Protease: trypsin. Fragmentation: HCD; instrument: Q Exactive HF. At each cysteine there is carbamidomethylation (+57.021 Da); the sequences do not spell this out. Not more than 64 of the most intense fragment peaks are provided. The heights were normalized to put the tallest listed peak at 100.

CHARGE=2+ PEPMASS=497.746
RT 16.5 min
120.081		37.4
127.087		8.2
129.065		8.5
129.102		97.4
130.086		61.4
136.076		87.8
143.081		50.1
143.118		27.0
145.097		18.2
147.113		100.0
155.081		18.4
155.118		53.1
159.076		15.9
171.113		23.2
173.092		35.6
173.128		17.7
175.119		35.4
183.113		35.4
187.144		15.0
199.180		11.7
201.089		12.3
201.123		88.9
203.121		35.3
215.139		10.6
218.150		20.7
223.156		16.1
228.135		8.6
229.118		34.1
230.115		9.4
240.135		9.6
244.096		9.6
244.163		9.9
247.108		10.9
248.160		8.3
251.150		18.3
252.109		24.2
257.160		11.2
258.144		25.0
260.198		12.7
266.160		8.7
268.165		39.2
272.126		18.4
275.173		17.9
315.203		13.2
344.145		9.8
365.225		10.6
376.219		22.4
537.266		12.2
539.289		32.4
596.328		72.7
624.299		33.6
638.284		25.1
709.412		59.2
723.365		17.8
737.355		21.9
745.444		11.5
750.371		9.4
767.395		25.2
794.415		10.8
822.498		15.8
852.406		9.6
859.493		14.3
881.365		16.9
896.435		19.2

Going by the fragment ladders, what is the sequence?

The 2+ precursor ion, m/z 497.746, has neutral mass 993.477 Da.

y series, read from the C-terminus, starting from water plus a proton (19.018):
y1 147.113: +128.095 = K
y2 218.150: +71.037 = A
y3 365.225: +147.075 = F
y5 537.266: +172.041 = a gap that could be D + G
y6 624.299: +87.033 = S
y7 723.365: +99.066 = V
y8 852.406: +129.041 = E
Beyond the last y ion, up to the whole peptide (MH+): 142.08 = a gap consistent with A + A

Here is the b series, read from the N-terminus and starting from a proton (1.007):
b2 143.081: +142.074 = a gap consistent with A + A
b3 272.126: +129.045 = E

Combined: [142.074]EVS[172.041]FAK. These steps give only the mass of each gap.

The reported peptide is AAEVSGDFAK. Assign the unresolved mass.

142.074 = AA (calculated 142.074)
172.041 = GD (calculated 172.048)
Total: 993.477 Da calculated, 993.477 Da from the precursor.

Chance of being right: 99%
Fragment annotation:
ion	m/z
y1	147.113
y1-18	129.102
y2-17	201.123
y1-17	130.086
b2	143.081
Imm-F	120.081
y6	624.299
y2	218.150
b3	272.126
y7	723.365
y5	537.266
y3	365.225
y8	852.406